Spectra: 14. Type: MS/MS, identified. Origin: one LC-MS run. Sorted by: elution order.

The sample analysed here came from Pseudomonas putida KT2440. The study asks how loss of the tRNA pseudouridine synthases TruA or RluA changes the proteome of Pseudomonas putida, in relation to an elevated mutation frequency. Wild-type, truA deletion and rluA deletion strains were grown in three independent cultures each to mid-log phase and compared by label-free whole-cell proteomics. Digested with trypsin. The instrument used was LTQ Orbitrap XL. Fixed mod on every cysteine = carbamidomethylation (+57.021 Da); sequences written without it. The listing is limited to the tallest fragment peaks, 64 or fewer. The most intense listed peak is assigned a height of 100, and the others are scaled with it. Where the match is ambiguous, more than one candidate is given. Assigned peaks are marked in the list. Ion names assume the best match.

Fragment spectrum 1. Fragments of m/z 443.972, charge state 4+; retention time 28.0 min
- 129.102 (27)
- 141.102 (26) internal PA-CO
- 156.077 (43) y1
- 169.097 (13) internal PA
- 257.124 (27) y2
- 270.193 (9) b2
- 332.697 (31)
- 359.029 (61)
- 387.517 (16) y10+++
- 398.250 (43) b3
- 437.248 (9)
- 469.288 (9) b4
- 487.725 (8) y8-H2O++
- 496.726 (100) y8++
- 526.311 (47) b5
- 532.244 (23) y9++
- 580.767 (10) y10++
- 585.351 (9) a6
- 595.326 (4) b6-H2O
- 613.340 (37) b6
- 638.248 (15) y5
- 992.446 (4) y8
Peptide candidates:
1. RIQAGSPAPEKHEDTH [99%]
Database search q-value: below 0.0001 | Taxon: Pseudomonas putida

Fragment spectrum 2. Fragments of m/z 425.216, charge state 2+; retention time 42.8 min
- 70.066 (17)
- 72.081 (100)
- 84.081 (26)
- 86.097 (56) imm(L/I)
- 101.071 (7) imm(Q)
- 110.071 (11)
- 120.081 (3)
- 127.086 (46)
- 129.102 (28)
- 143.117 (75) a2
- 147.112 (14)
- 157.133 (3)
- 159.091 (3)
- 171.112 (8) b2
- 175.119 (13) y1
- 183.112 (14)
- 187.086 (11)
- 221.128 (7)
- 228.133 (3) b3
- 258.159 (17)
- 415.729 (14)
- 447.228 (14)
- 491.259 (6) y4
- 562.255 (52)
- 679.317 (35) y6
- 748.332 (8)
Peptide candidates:
1. GIGMTSQR [90%]
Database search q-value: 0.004 | Taxon: Pseudomonas putida

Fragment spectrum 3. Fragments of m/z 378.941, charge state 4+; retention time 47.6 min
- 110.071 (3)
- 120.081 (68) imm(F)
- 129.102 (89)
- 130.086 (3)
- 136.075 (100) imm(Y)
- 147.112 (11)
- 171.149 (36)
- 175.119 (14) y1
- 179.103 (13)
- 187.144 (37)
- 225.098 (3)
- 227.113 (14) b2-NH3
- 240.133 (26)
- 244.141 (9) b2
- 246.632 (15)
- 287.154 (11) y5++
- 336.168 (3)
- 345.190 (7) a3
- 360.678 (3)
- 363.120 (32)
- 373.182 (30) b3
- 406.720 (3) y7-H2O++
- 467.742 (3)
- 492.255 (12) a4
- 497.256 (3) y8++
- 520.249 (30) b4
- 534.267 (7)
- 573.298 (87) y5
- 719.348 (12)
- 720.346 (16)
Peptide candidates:
1. SREFYEKPTAER [90%]
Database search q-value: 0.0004 | Taxon: Pseudomonas putida

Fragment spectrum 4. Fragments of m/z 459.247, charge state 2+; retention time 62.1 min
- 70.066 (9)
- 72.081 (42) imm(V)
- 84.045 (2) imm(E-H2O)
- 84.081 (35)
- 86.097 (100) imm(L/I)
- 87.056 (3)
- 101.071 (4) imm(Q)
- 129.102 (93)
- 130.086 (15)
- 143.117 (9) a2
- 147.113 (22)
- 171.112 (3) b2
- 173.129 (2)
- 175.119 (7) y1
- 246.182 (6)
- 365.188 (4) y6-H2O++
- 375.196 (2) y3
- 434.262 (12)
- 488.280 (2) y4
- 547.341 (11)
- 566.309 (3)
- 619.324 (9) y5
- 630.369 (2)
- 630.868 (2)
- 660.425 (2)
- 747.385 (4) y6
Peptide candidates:
1. VAQMLAER [99%]
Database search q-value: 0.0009 | Taxon: Pseudomonas putida

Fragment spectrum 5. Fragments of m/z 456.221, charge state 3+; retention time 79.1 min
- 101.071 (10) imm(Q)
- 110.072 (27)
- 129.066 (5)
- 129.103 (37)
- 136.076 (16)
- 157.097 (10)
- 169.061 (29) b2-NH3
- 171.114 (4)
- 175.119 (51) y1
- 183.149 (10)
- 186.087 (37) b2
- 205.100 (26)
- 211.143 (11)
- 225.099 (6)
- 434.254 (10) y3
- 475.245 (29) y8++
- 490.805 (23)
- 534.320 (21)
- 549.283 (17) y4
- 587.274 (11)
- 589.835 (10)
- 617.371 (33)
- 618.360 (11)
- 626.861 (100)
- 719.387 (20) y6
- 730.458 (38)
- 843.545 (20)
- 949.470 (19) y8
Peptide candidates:
1. GQTMTEAVDKMR [99%]
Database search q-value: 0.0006 | Taxon: Pseudomonas putida

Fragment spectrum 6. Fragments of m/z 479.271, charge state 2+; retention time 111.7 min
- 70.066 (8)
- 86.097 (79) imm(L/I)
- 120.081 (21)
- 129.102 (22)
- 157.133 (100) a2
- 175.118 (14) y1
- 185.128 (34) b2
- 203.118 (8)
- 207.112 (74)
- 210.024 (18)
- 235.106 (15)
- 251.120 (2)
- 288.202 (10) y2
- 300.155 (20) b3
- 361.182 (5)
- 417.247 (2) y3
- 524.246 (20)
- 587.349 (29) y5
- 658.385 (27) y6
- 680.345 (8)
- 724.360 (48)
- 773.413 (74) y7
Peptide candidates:
1. ALDAGIELR [98%]
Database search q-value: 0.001

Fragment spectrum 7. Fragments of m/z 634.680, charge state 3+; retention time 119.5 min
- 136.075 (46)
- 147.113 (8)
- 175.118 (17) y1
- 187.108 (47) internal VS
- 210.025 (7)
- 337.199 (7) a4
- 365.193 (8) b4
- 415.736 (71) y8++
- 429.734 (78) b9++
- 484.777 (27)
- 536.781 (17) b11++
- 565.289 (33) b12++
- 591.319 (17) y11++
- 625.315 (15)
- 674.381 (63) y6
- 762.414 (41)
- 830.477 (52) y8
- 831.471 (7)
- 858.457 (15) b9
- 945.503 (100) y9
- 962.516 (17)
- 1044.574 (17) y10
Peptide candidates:
1. LGGHLVSGHVDGVGEIISR [90%]
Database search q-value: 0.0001 | Taxon: Pseudomonas putida

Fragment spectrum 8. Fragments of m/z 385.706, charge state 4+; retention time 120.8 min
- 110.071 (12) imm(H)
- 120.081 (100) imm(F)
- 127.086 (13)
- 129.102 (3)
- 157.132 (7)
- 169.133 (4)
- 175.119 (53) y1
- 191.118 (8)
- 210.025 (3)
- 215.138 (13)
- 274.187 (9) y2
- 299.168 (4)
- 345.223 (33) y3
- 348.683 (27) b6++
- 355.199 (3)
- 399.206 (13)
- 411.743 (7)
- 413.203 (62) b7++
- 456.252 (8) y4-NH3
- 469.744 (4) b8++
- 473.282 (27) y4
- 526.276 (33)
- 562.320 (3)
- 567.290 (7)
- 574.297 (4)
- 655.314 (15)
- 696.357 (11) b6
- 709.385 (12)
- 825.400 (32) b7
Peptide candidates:
1. HRPSFAELEQAVR [99%]
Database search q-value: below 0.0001 | Taxon: Pseudomonas putida

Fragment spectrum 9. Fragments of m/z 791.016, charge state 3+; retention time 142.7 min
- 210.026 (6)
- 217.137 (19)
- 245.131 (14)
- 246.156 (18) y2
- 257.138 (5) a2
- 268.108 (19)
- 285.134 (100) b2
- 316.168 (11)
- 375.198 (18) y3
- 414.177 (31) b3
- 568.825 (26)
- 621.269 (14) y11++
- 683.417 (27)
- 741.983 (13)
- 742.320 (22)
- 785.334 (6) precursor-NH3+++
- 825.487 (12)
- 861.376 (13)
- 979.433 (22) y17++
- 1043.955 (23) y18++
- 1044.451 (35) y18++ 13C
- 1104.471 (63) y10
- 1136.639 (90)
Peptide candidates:
1. FHEHDLFFGHGADNAWDEAR [90%]
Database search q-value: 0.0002 | Taxon: Pseudomonas putida

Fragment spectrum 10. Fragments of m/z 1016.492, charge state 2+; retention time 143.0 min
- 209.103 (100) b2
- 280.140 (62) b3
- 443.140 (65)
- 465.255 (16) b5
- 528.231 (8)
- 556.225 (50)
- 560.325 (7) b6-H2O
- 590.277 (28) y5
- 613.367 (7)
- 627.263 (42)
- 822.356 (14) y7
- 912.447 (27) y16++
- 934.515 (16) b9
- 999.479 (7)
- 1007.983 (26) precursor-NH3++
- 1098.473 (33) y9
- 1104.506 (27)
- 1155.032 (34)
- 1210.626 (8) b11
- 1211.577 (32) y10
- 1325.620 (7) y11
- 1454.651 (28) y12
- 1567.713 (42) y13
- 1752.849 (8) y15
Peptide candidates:
1. AHAGKLENIFETMGQEEK [99%]
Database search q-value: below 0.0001 | Taxon: Pseudomonas putida

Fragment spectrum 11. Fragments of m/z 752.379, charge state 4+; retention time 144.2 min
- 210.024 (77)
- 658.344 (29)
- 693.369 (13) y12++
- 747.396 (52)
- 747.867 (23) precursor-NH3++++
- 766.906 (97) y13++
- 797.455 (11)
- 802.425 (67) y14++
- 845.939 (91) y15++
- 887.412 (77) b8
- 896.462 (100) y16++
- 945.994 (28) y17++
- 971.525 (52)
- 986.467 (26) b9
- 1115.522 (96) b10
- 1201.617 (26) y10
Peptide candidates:
1. AEQEKSVDVEVTSAFALNQEQQDKLAK via the M+1 peak [90%]

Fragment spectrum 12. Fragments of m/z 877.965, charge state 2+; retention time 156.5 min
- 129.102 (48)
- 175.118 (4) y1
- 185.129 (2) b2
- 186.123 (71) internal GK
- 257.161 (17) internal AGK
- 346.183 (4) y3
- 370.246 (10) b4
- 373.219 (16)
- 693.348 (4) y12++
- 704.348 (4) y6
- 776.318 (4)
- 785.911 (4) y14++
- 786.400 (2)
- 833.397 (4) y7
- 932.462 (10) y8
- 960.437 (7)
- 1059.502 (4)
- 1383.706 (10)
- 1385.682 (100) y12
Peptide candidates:
1. IAGKPENIVENMINGR [90%]
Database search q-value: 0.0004 | Taxon: Pseudomonas putida

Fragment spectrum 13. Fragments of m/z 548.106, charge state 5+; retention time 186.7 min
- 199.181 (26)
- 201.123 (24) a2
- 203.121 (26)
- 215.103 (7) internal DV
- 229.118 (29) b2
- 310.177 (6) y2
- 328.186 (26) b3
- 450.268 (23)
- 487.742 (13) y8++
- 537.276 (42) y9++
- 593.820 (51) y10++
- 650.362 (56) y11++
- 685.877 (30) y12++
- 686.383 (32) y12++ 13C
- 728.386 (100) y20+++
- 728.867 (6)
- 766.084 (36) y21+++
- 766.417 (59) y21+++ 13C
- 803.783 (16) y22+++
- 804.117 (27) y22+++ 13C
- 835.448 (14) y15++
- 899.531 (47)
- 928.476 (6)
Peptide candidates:
1. LDVLINGDKVDALALIVHRDNAAYK [90%]
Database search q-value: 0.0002 | Taxon: Pseudomonas putida

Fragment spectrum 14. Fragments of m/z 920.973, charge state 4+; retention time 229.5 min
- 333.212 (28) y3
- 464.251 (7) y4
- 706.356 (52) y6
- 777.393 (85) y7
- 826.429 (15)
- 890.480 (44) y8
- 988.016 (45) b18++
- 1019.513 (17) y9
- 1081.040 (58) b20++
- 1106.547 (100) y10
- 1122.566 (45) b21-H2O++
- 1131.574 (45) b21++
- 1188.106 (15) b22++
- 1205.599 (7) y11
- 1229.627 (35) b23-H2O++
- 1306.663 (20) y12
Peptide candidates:
1. NQHGFQNPTGPVIRDVTIGETITVSELANQMSVK [90%]
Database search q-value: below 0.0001 | Taxon: Pseudomonas putida